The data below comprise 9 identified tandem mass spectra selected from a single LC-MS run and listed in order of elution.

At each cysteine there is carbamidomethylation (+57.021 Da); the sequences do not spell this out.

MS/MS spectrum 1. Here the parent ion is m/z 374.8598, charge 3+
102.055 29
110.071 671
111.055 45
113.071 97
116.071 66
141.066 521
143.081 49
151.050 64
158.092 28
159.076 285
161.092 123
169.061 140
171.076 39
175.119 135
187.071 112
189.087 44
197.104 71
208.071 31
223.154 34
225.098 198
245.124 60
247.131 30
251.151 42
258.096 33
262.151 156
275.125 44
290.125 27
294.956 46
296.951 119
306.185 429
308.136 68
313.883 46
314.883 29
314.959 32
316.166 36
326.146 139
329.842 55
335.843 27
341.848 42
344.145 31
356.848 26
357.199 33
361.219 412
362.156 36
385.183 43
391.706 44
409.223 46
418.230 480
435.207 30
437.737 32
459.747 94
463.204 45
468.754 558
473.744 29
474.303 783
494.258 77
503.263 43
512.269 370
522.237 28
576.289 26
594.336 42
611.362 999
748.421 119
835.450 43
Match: (+42.01)-GSTSHHLVSR, probability 0.99
Interpreted peaks:
- imm H, 110.071
- y1-NH3, 158.092
- a2, 159.076
- int. ST-CO, 161.092
- b2-H2O, 169.061
- int. ST-H2O, 171.076
- y1, 175.119
- b2, 187.071
- int. ST, 189.087
- int. SH-CO, 197.104
- int. HL-CO, 223.154
- int. SH, 225.098
- y2-NH3, 245.124
- int. HH-CO, 247.131
- int. HL, 251.151
- y2, 262.151
- int. HH, 275.125
- y5 2+, 306.185
- int. TSH-H2O, 308.136
- int. TSH, 326.146
- y9 3+, 341.848
- int. SHH-H2O, 344.145
- y3, 361.219
- int. SHH, 362.156
- y7-H2O 2+, 409.223
- y7 2+, 418.230
- y8-H2O 2+, 459.747
- int. TSHH, 463.204
- y8 2+, 468.754
- y4, 474.303
- y9-H2O 2+, 503.263
- y9 2+, 512.269
- y5-NH3, 594.336
- y5, 611.362
- y6, 748.421
- y7, 835.450

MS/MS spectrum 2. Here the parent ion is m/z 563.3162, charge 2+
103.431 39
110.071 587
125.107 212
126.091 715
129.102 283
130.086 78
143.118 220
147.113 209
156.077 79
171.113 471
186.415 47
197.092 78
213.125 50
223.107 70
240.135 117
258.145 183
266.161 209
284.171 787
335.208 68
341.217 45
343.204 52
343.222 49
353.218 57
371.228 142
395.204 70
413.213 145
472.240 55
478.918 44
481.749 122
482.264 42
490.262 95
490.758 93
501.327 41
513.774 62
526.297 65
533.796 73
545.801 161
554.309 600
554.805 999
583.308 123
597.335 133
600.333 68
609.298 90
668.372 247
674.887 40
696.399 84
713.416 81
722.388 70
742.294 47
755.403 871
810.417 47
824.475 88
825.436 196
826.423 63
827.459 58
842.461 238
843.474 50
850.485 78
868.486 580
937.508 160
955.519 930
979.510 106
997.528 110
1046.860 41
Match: (+42.01)-KSISAALEHK, probability 0.99
Interpreted peaks:
- imm H, 110.071
- y1-H2O, 129.102
- y1-NH3, 130.086
- a1, 143.118
- y1, 147.113
- b1, 171.113
- b2-H2O, 240.135
- b2, 258.145
- y2-H2O, 266.161
- y2, 284.171
- b3-H2O, 353.218
- b3, 371.228
- y3-H2O, 395.204
- y3, 413.213
- b9-NH3 2+, 481.749
- b9 2+, 490.262
- y4, 526.297
- prec-H2O 2+, 554.309
- prec-NH3 2+, 554.805
- b6-NH3, 583.308
- y5, 597.335
- b6, 600.333
- y6, 668.372
- b7, 713.416
- y7, 755.403
- b8-NH3, 825.436
- b8, 842.461
- y8, 868.486
- y9-H2O, 937.508
- y9, 955.519
- b9, 979.510

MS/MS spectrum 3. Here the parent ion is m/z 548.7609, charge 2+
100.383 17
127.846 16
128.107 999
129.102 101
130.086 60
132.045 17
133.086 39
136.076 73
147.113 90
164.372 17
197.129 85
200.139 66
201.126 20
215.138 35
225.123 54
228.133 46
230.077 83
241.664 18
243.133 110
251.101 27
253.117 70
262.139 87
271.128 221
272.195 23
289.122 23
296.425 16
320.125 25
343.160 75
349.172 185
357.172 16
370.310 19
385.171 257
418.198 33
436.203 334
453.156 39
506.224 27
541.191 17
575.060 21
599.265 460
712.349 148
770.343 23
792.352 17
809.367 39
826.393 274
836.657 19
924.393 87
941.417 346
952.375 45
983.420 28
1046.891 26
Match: (+42.01)-LDNIYSSDK, probability 0.99
Interpreted peaks:
- a1, 128.107
- y1-H2O, 129.102
- y1-NH3, 130.086
- imm Y, 136.076
- y1, 147.113
- int. NI-CO, 200.139
- int. NI, 228.133
- int. DN, 230.077
- a2, 243.133
- int. YS, 251.101
- b2-H2O, 253.117
- y2, 262.139
- b2, 271.128
- int. DNI, 343.160
- y3, 349.172
- a3, 357.172
- b3, 385.171
- y4, 436.203
- int. DNIY, 506.224
- y5, 599.265
- y6, 712.349
- y7-NH3, 809.367
- y7, 826.393
- y8-NH3, 924.393
- y8, 941.417

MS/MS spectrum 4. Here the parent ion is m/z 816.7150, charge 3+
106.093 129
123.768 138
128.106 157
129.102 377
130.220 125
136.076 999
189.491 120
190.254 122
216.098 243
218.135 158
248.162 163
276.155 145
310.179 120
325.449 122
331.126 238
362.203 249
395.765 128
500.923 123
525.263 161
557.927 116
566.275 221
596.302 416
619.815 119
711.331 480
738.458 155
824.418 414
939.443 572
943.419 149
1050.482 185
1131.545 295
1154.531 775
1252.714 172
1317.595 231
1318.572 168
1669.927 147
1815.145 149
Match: (+42.01)-LKTQFNNNEYSQDLDAYNTK, probability 0.90
Interpreted peaks:
- a1, 128.106
- y1-H2O, 129.102
- imm Y, 136.076
- int. SQ, 216.098
- y2, 248.162
- int. SQD, 331.126
- y3, 362.203
- y4, 525.263
- b9 2+, 566.275
- y5, 596.302
- y6, 711.331
- y7, 824.418
- y8, 939.443
- y9-NH3, 1050.482
- b9, 1131.545
- y10, 1154.531
- y11, 1317.595

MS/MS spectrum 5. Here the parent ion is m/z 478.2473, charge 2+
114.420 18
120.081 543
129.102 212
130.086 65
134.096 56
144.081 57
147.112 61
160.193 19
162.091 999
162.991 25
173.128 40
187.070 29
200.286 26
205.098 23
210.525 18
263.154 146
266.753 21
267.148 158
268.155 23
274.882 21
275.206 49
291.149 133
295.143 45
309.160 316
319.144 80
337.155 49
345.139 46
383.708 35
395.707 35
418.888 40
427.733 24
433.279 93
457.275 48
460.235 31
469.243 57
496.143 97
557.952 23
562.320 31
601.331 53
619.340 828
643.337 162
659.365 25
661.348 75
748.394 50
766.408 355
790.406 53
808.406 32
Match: (+42.01)-FFGEGTKK, probability 0.99
Interpreted peaks:
- imm F, 120.081
- y1-H2O, 129.102
- y1-NH3, 130.086
- y1, 147.112
- a1, 162.091
- int. GE, 187.070
- int. FG, 205.098
- y2, 275.206
- a2, 309.160
- b2-H2O, 319.144
- b2, 337.155
- int. GEGT, 345.139
- y7 2+, 383.708
- y4, 433.279
- prec-H2O 2+, 469.243
- y5, 562.320
- y6-H2O, 601.331
- y6, 619.340
- y7-H2O, 748.394
- y7, 766.408

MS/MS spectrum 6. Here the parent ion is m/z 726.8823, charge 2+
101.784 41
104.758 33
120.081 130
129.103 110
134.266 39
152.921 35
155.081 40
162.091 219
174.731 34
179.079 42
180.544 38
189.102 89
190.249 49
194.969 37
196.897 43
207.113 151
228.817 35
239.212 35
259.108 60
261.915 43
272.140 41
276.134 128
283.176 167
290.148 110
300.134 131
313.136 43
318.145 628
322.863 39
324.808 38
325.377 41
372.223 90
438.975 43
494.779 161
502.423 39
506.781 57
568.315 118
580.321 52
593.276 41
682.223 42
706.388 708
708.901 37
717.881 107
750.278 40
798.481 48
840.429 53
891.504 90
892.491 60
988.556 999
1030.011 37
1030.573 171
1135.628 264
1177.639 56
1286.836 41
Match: (+42.01)-FQFPGKPGIYTR, probability 0.90
Interpreted peaks:
- imm F, 120.081
- int. PG, 155.081
- a1, 162.091
- int. QF, 276.134
- int. PGK, 283.176
- a2, 290.148
- b2-H2O, 300.134
- b2, 318.145
- y9 2+, 494.779
- y10 2+, 568.315
- y6, 706.388
- prec-H2O 2+, 717.881
- y8, 891.504
- y9, 988.556
- y10, 1135.628

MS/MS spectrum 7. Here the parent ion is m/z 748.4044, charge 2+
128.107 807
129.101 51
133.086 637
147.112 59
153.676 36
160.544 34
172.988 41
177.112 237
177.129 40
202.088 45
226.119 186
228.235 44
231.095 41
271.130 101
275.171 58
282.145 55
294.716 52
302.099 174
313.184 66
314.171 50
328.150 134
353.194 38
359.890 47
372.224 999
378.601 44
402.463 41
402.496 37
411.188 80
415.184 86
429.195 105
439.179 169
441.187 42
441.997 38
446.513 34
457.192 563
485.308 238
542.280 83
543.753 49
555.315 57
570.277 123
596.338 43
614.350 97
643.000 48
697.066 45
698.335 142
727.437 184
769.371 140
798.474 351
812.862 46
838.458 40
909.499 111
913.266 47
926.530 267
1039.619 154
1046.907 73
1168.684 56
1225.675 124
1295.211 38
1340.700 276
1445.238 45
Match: (+43.01)-LNGEIQALELPQK, probability 0.90
Interpreted peaks:
- a1, 129.101
- y1, 147.112
- y2, 275.171
- int. IQA, 313.184
- int. ALE, 314.171
- y3, 372.224
- y4, 485.308
- y5-H2O, 596.338
- y5, 614.350
- y6, 727.437
- y7, 798.474
- y8-NH3, 909.499
- y8, 926.530
- y9, 1039.619
- y11, 1225.675

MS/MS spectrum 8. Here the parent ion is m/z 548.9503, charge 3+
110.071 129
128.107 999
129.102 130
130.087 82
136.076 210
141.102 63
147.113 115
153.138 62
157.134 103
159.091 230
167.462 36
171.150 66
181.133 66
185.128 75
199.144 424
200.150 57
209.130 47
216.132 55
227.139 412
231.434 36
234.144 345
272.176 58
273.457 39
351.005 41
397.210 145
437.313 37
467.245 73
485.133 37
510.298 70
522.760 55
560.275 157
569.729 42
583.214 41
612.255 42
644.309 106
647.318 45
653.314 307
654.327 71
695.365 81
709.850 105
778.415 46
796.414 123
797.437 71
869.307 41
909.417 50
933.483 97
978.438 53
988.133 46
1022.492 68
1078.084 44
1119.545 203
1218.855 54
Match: (+42.01)-LALWGEHTGQLYSK, probability 0.99
Interpreted peaks:
- imm H, 110.071
- a1, 128.107
- y1-H2O, 129.102
- y1-NH3, 130.087
- imm Y, 136.076
- y1, 147.113
- int. AL-CO, 157.134
- imm W, 159.091
- int. AL, 185.128
- a2, 199.144
- a2 isotope, 200.150
- b2-H2O, 209.130
- y2-H2O, 216.132
- b2, 227.139
- y2, 234.144
- y3, 397.210
- y8 2+, 467.245
- y4, 510.298
- y9-H2O 2+, 522.760
- y10 2+, 560.275
- y11-H2O 2+, 644.309
- y11 2+, 653.314
- y6, 695.365
- y12 2+, 709.850
- y7-H2O, 778.415
- y7, 796.414
- y8, 933.483
- y10, 1119.545

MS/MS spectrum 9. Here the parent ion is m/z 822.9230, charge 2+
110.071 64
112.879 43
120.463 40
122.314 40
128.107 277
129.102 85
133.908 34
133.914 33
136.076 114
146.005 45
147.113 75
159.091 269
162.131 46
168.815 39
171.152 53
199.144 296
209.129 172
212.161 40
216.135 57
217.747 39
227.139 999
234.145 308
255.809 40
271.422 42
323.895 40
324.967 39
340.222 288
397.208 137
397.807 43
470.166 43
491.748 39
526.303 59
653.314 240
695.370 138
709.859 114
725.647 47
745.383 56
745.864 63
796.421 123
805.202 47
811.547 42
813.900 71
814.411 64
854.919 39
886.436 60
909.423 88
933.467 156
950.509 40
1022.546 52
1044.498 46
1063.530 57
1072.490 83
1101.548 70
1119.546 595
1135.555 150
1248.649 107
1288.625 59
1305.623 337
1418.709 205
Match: (+42.01)-LALWGEHTGQLYSK, probability 0.99
Interpreted peaks:
- imm H, 110.071
- a1, 128.107
- y1-H2O, 129.102
- imm Y, 136.076
- y1, 147.113
- imm W, 159.091
- a2, 199.144
- b2-H2O, 209.129
- y2-H2O, 216.135
- b2, 227.139
- y2, 234.145
- b3, 340.222
- y3, 397.208
- b4, 526.303
- y11 2+, 653.314
- y6, 695.370
- y12 2+, 709.859
- y13 2+, 745.383
- y7, 796.421
- prec-NH3 2+, 814.411
- y10, 1119.546
- b10, 1135.555
- b11, 1248.649
- y11, 1305.623
- y12, 1418.709

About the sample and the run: Sample species: Homo sapiens. For digestion, trypsin was used. The technique used to fragment the peptides was HCD.